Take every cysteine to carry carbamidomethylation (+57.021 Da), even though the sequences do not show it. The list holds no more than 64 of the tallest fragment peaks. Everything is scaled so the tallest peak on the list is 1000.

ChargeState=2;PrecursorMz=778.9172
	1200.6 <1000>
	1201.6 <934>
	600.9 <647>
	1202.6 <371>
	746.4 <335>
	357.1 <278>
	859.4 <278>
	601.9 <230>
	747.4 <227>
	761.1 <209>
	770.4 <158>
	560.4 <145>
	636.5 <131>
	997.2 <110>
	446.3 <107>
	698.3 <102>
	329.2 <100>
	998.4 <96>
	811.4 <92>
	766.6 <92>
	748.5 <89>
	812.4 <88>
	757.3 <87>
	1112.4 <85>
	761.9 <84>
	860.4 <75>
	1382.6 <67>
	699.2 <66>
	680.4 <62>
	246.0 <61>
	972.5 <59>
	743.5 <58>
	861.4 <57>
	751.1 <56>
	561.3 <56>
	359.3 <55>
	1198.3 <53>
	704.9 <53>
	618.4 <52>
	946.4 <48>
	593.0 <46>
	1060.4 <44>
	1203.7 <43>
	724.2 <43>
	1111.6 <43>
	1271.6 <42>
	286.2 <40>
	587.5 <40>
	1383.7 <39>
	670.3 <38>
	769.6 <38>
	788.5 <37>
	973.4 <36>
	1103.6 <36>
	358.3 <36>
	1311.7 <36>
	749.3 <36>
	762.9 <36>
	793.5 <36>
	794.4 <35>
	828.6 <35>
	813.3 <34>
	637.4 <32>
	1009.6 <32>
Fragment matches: 246.0 -> y2 | 359.3 -> y3 | 446.3 -> y4 | 560.4 -> y5 | 746.4 -> y6 | 859.4 -> y7 | 972.5 -> y8 | 1103.6 -> y9 | 1200.6 -> y10 | 600.9 -> y10^2+ | 1271.6 -> y11 | 636.5 -> y11^2+ | 286.2 -> b3 | 357.1 -> b4 | 698.3 -> b7 | 811.4 -> b8 | 1111.6 -> b10 | 1311.7 -> b12 | 1382.6 -> b13 | 680.4 -> b7-H2O | 793.5 -> b8-H2O | 329.2 -> a4 | 670.3 -> a7 | 358.3 -> b4 13C | 561.3 -> y5 13C | 860.4 -> y7 13C | 973.4 -> y8 13C | 1201.6 -> y10 13C | 1383.7 -> b13 13C
Hits:
- N[Deamidated]GLAPMLLWNSIAR: 95%
Modifications: deamidation on N1
Theoretical neutral mass: 1555.8181 Da
Bonds covered: 11 of 13
Residues whose order the peaks leave open: N1-L3

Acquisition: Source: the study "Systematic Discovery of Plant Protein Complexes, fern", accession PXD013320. The sample derives from Ceratopteris richardii. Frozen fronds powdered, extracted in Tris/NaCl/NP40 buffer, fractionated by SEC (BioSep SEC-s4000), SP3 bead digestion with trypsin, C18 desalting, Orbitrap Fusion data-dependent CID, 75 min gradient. Sample details: run type: fraction series; material: frond extract; extract: native extract, size exclusion chromatography. Proteolysis was carried out with trypsin. The instrument was Orbitrap Fusion. The fragment scans are low resolution (about ±0.5 m/z).